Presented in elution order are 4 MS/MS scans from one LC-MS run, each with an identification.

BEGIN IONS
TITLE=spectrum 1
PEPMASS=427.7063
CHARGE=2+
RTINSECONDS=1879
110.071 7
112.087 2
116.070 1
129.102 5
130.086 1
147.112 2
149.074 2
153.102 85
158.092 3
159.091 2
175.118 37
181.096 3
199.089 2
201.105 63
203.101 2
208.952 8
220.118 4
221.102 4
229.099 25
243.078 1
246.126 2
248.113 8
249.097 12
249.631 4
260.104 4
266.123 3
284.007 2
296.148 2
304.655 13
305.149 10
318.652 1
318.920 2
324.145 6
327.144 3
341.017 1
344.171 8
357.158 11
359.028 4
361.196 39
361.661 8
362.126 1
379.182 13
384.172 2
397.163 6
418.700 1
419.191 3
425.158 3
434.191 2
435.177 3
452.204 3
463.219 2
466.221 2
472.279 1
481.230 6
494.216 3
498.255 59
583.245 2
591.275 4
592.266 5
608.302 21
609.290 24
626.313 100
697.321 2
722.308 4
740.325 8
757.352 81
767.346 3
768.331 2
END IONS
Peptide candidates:
- PMQHWR - near certain, 99%
Ion assignments:
110.071	immonium H
112.087	immonium R-NH3
158.092	y1-NH3
159.091	immonium W
175.118	y1
201.105	a2
229.099	b2
260.104	internal-MQ
266.123	internal-QH
296.148	internal-HW-CO
305.149	y4-NH3(2+)
324.145	internal-HW
344.171	y2-NH3
357.158	b3
361.196	y2
379.182	y5(2+)
397.163	internal-MQH
418.700	precursor-H2O(2+)
419.191	precursor-NH3(2+)
452.204	internal-QHW
466.221	a4
481.230	y3-NH3
494.216	b4
498.255	y3
583.245	internal-MQHW
608.302	y4-H2O
609.290	y4-NH3
626.313	y4
740.325	y5-NH3
757.352	y5

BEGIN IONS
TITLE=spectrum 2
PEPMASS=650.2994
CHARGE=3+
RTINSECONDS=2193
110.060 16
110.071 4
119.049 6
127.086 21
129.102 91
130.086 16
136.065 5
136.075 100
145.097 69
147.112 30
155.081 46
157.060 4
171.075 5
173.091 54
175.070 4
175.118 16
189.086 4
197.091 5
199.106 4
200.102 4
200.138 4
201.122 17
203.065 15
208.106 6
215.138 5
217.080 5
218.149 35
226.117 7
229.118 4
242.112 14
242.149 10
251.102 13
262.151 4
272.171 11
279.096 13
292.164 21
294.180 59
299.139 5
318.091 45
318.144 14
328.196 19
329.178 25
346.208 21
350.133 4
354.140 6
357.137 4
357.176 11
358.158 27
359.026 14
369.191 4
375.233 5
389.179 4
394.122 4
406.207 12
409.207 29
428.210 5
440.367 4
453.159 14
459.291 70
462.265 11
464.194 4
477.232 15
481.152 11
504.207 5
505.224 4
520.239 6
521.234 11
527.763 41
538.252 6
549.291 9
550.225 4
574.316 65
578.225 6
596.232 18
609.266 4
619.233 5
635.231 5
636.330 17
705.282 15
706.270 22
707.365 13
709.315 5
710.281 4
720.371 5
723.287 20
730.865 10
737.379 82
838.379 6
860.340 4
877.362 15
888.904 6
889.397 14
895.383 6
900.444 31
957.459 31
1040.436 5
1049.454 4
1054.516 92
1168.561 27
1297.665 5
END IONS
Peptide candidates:
- ATSDDYKNPGYYDIQAK - near certain, 99%
Ion assignments:
129.102	y1-H2O
130.086	y1-NH3
136.075	immonium Y
145.097	a2
147.112	y1
155.081	b2-H2O
171.075	internal-TS-H2O
173.091	b2
175.070	internal-SD-CO
189.086	internal-TS
200.102	internal-QA
200.138	y2-H2O
201.122	y2-NH3
203.065	internal-SD
218.149	y2
229.118	internal-DI
242.112	b3-H2O
242.149	internal-IQ
251.102	internal-DY-CO
279.096	internal-DY
292.164	internal-YK
318.091	internal-SDD
318.144	internal-PGY
328.196	y3-H2O
329.178	y3-NH3
346.208	y3
357.137	b4-H2O
357.176	internal-DIQ
369.191	y6(2+)
394.122	internal-DDY
406.207	internal-YKN
428.210	internal-DIQA
459.291	y4
481.152	internal-SDDY
520.239	internal-YDIQ
521.234	internal-DYKN
527.763	y9(2+)
574.316	y5
596.232	internal-PGYYD
635.231	b6-H2O
709.315	internal-PGYYDI
737.379	y6
877.362	b8-H2O
888.904	y15(2+)
895.383	b8
900.444	y7
957.459	y8
1049.454	b10
1054.516	y9
1168.561	y10

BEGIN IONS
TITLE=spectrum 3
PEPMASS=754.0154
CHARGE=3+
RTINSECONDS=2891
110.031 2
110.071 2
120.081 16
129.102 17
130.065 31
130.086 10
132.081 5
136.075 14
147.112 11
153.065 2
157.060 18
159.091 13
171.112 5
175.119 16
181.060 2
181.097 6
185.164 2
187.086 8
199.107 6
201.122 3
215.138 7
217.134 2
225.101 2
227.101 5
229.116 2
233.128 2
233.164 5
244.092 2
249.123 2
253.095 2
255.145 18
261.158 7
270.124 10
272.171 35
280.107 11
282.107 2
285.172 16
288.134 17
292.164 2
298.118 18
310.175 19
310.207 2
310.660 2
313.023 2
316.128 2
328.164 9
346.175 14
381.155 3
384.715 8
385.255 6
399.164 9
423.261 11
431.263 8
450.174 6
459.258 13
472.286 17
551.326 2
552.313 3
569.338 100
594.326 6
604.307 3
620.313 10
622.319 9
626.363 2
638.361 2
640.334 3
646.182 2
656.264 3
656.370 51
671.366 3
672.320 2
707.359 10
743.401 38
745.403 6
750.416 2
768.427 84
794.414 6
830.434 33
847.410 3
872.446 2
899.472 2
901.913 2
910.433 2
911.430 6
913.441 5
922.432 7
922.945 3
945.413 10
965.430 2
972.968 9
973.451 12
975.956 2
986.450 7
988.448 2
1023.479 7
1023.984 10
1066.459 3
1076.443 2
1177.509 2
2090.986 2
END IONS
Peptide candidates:
- EANTYFKEWTC[+57.0215]SSSPSLPR - near certain, 99%
Taxon: Homo sapiens
Ion assignments:
120.081	immonium F
136.075	immonium Y
159.091	immonium W
175.119	y1
201.122	internal-SL
255.145	y2-NH3
270.124	internal-WT-H2O
272.171	y2
285.172	y5(2+)
288.134	internal-WT
298.118	internal-EW-H2O
316.128	internal-EW
385.255	y3
472.286	y4
551.326	y5-H2O
552.313	y5-NH3
569.338	y5
638.361	y6-H2O
656.370	y6
743.401	y7
830.434	y8
965.430	b8-H2O
973.451	y16(2+)

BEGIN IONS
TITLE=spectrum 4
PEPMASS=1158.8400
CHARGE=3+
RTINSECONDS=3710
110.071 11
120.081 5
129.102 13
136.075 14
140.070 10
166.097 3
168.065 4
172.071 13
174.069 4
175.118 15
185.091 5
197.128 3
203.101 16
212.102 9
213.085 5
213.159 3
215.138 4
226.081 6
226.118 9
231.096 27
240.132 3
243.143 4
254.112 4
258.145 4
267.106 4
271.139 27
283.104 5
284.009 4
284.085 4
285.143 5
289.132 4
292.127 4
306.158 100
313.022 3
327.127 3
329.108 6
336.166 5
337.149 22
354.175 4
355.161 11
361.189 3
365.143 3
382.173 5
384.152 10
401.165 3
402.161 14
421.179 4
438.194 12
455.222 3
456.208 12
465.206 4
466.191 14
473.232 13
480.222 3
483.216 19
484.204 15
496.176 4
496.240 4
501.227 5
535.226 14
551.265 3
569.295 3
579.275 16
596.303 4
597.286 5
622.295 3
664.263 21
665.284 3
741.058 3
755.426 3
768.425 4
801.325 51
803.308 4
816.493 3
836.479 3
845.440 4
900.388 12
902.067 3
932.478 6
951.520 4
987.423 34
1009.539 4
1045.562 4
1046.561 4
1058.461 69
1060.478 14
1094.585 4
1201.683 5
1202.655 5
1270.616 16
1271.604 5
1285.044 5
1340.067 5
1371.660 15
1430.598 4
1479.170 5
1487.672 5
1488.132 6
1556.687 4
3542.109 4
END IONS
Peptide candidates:
- [+43.0058]-ENGVIYQTFC[+57.0215]DMTSGGGGWTLVASVHENDMR - very likely, 90%
Taxon: Homo sapiens
Ion assignments:
110.071	immonium H
120.081	immonium F
136.075	immonium Y
172.071	internal-NG
175.118	y1
197.128	internal-TL-H2O
213.159	internal-VI
215.138	internal-TL
240.132	internal-VAS-H2O
258.145	internal-VAS
267.106	internal-HE
271.139	internal-NGV
289.132	y2-NH3
292.127	internal-YQ
306.158	y2
401.165	y6(2+)
421.179	y3
496.176	internal-HEND
535.226	y4
579.275	y10(2+)
664.263	y5
801.325	y6
900.388	y7
987.423	y8
1058.461	y9
1270.616	y11
1371.660	y12

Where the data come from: Origin (species): Homo sapiens. Fragmentation | HCD.